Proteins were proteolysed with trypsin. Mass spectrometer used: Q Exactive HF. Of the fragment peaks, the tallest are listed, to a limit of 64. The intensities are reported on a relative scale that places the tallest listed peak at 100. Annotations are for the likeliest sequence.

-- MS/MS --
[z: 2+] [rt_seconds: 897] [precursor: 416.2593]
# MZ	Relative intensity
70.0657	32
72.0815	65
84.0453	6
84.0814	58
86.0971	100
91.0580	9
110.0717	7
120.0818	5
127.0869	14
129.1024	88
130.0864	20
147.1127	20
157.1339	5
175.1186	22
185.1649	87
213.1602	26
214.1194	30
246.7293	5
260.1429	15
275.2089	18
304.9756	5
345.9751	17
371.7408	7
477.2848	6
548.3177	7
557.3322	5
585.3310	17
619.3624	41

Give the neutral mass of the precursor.
By the relation M = (m/z − 1.00728) × 2, M is 830.504 Da.

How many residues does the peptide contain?
Peptide length = 8 residues.

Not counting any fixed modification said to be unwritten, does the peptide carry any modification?
No.

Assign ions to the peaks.
y1 +K = 147.11, y2 +K = 275.21, y4 +AM = 477.28, y5 +A = 548.32, y6 +A = 619.36, b2 +VI = 213.16, y1-H2O = 129.10, y1-NH3 = 130.09, a2 = 185.16, int(AAA) = 214.12, int(MK) = 260.14, imm(V) = 72.08, imm(K-NH3) = 84.08, imm(L/I) = 86.10

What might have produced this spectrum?
VIAAAMKK - 0.99

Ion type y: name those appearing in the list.
y1, y2, y4, y5 and y6.